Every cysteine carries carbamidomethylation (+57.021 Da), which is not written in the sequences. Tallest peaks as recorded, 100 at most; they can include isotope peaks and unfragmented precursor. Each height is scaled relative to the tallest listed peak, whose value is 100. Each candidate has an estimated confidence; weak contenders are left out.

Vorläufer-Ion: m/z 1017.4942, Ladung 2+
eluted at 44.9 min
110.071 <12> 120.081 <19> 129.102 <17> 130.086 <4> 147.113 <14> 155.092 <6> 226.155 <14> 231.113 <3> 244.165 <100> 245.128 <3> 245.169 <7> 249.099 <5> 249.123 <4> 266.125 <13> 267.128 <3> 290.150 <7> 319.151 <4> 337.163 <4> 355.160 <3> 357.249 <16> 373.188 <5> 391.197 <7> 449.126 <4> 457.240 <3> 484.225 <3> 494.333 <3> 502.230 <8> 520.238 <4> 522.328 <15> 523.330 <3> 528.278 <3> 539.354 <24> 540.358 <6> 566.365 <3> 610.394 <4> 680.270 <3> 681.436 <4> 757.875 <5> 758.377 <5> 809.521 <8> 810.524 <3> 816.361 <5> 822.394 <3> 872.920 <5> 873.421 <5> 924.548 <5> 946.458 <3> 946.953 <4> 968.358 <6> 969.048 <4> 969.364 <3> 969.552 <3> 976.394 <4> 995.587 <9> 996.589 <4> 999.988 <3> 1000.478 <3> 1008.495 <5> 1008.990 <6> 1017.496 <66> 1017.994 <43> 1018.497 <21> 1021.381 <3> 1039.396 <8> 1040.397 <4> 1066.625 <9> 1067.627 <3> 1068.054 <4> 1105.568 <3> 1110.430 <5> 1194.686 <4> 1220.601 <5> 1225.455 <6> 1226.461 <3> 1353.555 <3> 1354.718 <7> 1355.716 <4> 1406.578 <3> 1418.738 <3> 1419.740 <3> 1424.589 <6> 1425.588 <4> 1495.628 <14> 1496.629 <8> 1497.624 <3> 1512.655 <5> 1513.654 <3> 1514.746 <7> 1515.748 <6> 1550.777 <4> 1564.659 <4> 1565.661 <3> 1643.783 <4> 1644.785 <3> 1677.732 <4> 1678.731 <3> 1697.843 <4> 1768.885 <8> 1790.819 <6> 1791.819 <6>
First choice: not identified
Measured neutral mass: 2032.974 Da

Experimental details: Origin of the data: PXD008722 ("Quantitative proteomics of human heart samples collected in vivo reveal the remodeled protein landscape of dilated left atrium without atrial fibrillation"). The sample was prepared from Homo sapiens. Proteolysis: trypsin. Mass spectrometer: Q Exactive. Fragmentation method: HCD.